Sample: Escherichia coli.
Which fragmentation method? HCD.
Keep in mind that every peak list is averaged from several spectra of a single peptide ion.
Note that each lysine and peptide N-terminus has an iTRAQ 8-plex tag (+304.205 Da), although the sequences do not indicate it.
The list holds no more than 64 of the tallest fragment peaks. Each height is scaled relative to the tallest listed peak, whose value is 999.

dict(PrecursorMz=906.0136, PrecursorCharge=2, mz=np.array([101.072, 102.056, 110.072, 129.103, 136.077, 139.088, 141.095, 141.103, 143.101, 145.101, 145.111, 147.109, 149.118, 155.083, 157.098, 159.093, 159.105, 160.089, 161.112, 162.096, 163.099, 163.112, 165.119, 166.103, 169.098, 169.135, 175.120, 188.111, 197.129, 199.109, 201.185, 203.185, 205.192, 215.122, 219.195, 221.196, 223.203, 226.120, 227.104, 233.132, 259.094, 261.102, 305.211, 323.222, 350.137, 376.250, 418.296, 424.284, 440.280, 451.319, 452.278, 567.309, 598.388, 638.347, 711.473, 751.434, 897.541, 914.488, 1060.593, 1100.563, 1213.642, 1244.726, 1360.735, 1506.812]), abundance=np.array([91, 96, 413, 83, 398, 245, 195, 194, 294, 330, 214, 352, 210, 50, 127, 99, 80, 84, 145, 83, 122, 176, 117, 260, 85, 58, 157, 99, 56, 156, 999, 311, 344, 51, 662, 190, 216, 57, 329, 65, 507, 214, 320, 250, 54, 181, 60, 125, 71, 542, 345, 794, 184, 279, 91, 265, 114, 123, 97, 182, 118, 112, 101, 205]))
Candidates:
1. FN(deam)ALYGEIFK: very strong
Modified residues: deamidation on N2 | Chemical formula: C73[13C]14H131N17[15N]2O22 | Calculated monoisotopic mass: 1810.0126 Da | Share of listed intensity explained: 32% | Protein: Tryptophan--tRNA ligase (trpS, P00954) | Location: 164-173 | Residues whose order the peaks leave open: G6-E7
Annotated peaks: 102.06 -> imm(E), 136.08 -> imm(Y), 305.21 -> cleaved tag, 350.14 -> YGE internal, 424.28 -> a1, 451.32 -> y1, 452.28 -> b1, 567.31 -> b2, 598.39 -> y2, 638.35 -> b3, 711.47 -> y3, 751.43 -> b4, 897.54 -> y5, 914.49 -> b5, 1060.59 -> y6, 1100.56 -> b7, 1213.64 -> b8, 1244.73 -> y8, 1360.74 -> b9